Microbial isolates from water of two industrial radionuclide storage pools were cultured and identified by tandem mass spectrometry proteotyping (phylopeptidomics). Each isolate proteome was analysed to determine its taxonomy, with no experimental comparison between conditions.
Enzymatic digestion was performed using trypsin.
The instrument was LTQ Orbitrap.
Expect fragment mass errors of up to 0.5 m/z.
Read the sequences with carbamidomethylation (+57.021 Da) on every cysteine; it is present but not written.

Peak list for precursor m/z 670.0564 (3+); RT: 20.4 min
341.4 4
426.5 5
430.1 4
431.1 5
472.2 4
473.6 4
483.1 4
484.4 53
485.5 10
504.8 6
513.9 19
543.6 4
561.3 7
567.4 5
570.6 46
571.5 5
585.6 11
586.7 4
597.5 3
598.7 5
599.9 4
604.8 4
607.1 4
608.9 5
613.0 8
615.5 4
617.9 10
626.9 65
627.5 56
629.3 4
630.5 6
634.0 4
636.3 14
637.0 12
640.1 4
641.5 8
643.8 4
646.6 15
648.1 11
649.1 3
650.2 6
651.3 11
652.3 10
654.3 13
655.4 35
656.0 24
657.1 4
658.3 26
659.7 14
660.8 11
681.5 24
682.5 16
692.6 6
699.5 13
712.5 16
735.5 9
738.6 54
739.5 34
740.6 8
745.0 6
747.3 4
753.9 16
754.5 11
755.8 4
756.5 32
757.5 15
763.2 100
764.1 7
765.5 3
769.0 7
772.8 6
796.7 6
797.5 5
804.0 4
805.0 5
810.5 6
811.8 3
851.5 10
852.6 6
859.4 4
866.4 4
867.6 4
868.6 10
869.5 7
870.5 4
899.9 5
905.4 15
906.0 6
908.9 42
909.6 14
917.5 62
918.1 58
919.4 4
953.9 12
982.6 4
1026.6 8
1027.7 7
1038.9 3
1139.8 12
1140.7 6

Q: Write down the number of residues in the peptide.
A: 19 residues.

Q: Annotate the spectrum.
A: y4 (484.4), y5 +T (585.6), y6 +N (699.5), y7 +G (756.5), y9 +LI (982.6), b10 (1026.6), b10++ (513.9), b11 +L (1139.8), b11++ (570.6), b12++ +I (626.9), b13++ +G (655.4), b14++ +N (712.5), b15++ +T (763.2), b18++ +PLV (917.5), y6-H2O (681.5), y8-H2O (851.5), b12-H2O++ (617.9), b15-H2O++ (753.9), y4 M+1 (485.5), y5 M+1 (586.7), y7 M+1 (757.5), b10 M+1 (1027.7), b11 M+1 (1140.7)

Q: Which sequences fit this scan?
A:
  RPATVLSATELIGNTPLVR - almost certain